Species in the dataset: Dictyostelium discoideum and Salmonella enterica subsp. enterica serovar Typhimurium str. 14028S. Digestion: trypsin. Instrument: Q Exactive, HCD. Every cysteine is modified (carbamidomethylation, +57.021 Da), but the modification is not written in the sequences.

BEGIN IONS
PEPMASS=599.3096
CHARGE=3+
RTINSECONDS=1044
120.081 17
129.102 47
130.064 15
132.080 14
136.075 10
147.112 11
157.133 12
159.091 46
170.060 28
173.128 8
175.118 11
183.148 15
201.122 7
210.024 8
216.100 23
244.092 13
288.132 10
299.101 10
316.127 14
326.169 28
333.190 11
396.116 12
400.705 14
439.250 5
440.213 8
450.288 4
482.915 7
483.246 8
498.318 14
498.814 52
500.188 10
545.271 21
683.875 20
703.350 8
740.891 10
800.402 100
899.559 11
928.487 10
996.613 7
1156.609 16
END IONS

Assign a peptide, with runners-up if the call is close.
#1 WENPIDLKPWENVR - 0.99

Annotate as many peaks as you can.
mz,ion
175.118,y1
703.350,y5
800.402,y6
400.705,y6 2+
1156.609,y9
683.875,y11 2+
740.891,y12 2+
316.127,b2
288.132,a2
326.169,internal PID
439.250,internal PIDL
440.213,internal NPID
159.091,imm(W)

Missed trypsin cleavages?
The peptide contains none.

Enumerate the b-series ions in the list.
b2.

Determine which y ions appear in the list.
y1, y5, y6, y9, y11 and y12.